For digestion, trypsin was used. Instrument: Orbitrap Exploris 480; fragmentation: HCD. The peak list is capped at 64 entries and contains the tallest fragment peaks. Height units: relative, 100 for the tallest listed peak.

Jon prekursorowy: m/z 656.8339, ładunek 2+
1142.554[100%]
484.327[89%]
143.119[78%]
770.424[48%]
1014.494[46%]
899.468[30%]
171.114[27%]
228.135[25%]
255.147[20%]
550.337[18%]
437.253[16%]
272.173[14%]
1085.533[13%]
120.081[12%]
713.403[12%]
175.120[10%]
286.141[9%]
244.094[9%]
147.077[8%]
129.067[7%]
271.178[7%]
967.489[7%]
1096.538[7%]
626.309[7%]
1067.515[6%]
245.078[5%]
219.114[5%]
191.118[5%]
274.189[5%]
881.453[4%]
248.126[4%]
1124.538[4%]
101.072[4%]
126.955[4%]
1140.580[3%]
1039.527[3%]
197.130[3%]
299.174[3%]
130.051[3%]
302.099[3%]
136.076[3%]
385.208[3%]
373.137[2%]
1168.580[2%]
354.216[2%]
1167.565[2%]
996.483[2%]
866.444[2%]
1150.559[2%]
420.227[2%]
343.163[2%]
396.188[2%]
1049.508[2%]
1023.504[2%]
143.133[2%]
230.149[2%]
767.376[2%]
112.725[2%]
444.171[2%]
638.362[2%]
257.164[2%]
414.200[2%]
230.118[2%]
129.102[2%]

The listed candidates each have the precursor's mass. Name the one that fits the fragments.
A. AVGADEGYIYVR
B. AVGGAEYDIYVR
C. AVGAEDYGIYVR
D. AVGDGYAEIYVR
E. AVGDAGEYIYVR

Candidate A. Ion matches (b and y): 14 for A, 8 for B, 11 for C, 9 for D and 12 for E.

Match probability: 0.99
Fragment assignments: 101.07 = int. GA-CO; 129.07 = int. GA; 136.08 = immonium Y; 143.12 = a2; 171.11 = b2; 175.12 = y1; 228.14 = b3; 244.09 = int. GAD; 245.08 = int. DE; 257.16 = y2-NH3; 271.18 = a4; 274.19 = y2; 299.17 = b4; 302.10 = int. DEG; 343.16 = int. VGAD; 373.14 = int. GADE; 396.19 = b5-H2O; 414.20 = b5; 420.23 = y3-NH3; 437.25 = y3; 550.34 = y4; 713.40 = y5; 770.42 = y6; 881.45 = y7-H2O; 899.47 = y7; 996.48 = y8-H2O; 1014.49 = y8; 1067.52 = y9-H2O; 1085.53 = y9; 1124.54 = y10-H2O; 1142.55 = y10